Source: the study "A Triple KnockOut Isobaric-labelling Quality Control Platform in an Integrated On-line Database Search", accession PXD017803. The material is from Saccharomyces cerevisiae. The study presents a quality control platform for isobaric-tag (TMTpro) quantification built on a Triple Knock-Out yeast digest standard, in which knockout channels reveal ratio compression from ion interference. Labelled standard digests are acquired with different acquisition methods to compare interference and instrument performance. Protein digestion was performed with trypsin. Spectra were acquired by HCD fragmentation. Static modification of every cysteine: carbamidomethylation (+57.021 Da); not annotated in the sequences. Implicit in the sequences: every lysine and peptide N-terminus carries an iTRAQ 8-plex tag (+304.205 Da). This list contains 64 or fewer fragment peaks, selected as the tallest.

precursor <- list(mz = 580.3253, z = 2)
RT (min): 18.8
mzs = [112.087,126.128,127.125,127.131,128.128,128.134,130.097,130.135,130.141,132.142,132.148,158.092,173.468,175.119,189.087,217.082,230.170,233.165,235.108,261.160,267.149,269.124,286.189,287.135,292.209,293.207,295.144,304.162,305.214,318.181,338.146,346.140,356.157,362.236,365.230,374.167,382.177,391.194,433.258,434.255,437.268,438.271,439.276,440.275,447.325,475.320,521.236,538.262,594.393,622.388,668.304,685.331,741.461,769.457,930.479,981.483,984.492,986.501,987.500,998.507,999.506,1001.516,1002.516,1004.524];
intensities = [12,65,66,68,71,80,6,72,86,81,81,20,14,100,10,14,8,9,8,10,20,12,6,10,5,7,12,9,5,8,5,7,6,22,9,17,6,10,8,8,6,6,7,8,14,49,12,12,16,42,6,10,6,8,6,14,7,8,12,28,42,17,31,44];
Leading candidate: GLFFSER
Confidence: high
Formula: C47[13C]7H82N13[15N]O14 | Theoretical neutral mass: 1158.6340 Da | Precursor mass error: +1.8 ppm | Share of listed intensity explained: 26% | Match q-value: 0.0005 | Protein match: Tryptophan--tRNA ligase, cytoplasmic (WRS1, Q12109) | Protein positions: 82-88 | Species: Saccharomyces cerevisiae | Observed mass: 1158.636 Da | Order taken from the database: none
Peak assignments: y1 175.12; b2 475.32; b3 622.39; b1 362.24; y1-NH3 158.09; y3-NH3 374.17; a3 594.39; a2 447.33; y4-NH3 521.24; y4 538.26; imm(R-NH3) 112.09; y3 391.19; y5 685.33; y2-NH3 287.14; y2 304.16; b4 769.46; y5-NH3 668.30; int FFS 382.18; a4 741.46; tag ion 305.21